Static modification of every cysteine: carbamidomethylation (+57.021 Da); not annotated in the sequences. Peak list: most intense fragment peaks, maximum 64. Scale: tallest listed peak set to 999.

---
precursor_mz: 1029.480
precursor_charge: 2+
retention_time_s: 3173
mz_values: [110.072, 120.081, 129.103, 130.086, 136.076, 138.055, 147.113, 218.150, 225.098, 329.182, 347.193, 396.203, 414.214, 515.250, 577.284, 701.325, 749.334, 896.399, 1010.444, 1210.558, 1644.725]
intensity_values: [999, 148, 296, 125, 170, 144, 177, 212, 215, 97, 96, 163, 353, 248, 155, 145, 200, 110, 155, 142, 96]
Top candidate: LYHSEAFSINFGDTEEAK
Estimated confidence: 99%
PTMs: none
Theoretical neutral mass: 2056.9378 Da
Matched intensity: 89%
Backbone bonds with an ion: 10 of 17
Stretches of unproven order: L1-H3, S4-A6, S8-I9, G12-D13, T14-E15
Ions assigned: 110.072 -> immonium H | 414.214 -> b3 | 129.103 -> y1-H2O | 225.098 -> HS internal | 218.150 -> y2 | 749.334 -> y7 | 147.113 -> y1 | 136.076 -> immonium Y | 396.203 -> b3-H2O | 577.284 -> y5 | 1010.444 -> y9 | 120.081 -> immonium F | 701.325 -> b6 | 1210.558 -> y11 | 130.086 -> y1-NH3 | 896.399 -> y8 | 329.182 -> y3-H2O | 347.193 -> y3

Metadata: The biological source of the sample is Equus caballus. Sample details: material: synovial fluid; extract: ProteoMiner depleted. The digestion used trypsin. MS instrument: Q Exactive.